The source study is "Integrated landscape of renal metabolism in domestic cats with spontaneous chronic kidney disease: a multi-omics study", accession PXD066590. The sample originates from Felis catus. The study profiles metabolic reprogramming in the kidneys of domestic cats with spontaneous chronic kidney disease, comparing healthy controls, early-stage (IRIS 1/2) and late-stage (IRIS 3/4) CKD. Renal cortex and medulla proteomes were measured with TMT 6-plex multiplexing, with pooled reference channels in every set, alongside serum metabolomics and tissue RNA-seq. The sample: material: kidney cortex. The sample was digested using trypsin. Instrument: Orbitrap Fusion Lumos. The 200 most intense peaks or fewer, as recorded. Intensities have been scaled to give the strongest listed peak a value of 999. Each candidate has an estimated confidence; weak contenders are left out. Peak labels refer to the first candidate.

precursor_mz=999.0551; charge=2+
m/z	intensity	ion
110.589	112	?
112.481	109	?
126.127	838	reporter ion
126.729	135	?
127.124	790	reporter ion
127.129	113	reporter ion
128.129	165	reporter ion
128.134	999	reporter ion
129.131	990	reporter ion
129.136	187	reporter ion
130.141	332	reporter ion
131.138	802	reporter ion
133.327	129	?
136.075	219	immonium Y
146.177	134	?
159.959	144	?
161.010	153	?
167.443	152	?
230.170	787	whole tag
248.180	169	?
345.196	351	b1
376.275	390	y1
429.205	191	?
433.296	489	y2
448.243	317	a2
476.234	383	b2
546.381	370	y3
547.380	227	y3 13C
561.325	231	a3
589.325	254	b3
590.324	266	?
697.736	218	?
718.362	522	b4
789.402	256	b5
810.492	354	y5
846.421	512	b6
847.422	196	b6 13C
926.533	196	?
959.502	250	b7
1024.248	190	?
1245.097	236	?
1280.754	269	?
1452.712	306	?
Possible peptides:
1. [TMT6plex]-DMLEAGILDTYLGK[TMT6plex] | almost certain
Modifications: a TMT 6/10/11-plex tag on the N-terminus and a TMT 6/10/11-plex tag on K14; Molecular formula: C84[13C]8H151N17[15N]2O27S; Monoisotopic mass: 1996.0957 Da; Intensity explained: 78%; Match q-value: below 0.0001; From protein: T-complex protein 1 subunit theta (CCT8, A0ABI7Y1X6); Position in protein: 518-531; Species: Felis catus; Precursor neutral mass: 1996.096 Da; Order not shown by the fragments: L8-D9, T10-Y11